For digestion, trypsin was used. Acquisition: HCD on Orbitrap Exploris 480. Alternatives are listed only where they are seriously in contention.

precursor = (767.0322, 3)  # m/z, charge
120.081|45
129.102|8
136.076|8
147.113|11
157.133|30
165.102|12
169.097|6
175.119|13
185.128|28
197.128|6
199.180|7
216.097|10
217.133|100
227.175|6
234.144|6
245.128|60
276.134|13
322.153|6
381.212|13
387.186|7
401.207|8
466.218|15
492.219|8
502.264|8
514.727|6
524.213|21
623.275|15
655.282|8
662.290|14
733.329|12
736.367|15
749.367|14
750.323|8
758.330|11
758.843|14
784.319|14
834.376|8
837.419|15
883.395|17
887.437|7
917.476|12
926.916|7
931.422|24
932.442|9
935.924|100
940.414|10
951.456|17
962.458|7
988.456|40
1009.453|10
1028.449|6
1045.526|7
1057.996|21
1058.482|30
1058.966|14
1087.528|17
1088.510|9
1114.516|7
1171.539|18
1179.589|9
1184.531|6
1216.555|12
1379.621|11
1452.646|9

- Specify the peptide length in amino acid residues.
  The peptide has 21 residues.

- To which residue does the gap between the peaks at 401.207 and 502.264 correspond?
  Gap 101.057: threonine (T), residue mass 101.048.

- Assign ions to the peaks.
  175.119	y1 +R
401.207	y3 +PE
502.264	y4 +T
662.290	y5 +C[Carbamidomethyl]
733.329	y6 +A
834.376	y7 +T
931.422	y8 +P
466.218	y8^2+
988.456	y9 +G
1087.528	y10 +V
1216.555	y11 +E
1379.621	y12 +Y
758.843	y13^2+ +H
935.924	y17^2+
1009.453	y18^2+ +F
1057.996	y19^2+ +P
185.128	b2 +LA
750.323	y13-NH3^2+
926.916	y17-H2O^2+
157.133	a2
169.097	int(AP)
217.133	int(PF-CO)
245.128	int(PF)
492.219	int(PAADH)
655.282	int(PAADHY)
120.081	immonium F
136.076	immonium Y

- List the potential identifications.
  LAPFPAADHYEVGPTAC[Carbamidomethyl]TPER (99%)